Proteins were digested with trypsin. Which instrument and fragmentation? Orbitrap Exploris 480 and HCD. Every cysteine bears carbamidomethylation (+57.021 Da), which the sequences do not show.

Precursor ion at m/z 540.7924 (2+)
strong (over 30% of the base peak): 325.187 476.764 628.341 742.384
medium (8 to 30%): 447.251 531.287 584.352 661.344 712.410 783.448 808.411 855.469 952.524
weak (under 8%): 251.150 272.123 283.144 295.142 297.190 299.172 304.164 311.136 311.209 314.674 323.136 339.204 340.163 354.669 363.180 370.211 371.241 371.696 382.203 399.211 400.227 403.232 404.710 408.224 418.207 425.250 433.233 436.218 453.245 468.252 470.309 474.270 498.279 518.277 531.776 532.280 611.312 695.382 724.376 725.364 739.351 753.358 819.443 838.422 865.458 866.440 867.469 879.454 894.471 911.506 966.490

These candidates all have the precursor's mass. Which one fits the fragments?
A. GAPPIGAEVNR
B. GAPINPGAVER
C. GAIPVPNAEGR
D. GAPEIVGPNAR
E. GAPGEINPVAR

Candidate B, GAPINPGAVER.

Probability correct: 0.99
Assigned peaks: 628.341 = y6; 742.384 = y7; 476.764 = y9++; 325.187 = internal PIN; 855.469 = y8; 952.524 = y9; 531.287 = y5; 314.674 = y6++; 371.696 = y7++; 453.245 = b5; 532.280 = parent-NH3++; 311.209 = a4; 425.250 = a5; 725.364 = y7-NH3; 403.232 = y3; 468.252 = y9-NH3++; 436.218 = b5-NH3; 304.164 = y2; 611.312 = y6-NH3; 339.204 = b4; 363.180 = y7-NH3++; 474.270 = y4; 724.376 = y7-H2O; 340.163 = internal NPGA
Likely also present: GLQAQNVRPV, 2+, precursor 541.31. Ions: 299.172 = b3; 370.211 = b4; 371.241 = y3; 470.309 = y4; 584.352 = y5; 712.410 = y6; 783.448 = y7; 911.506 = y8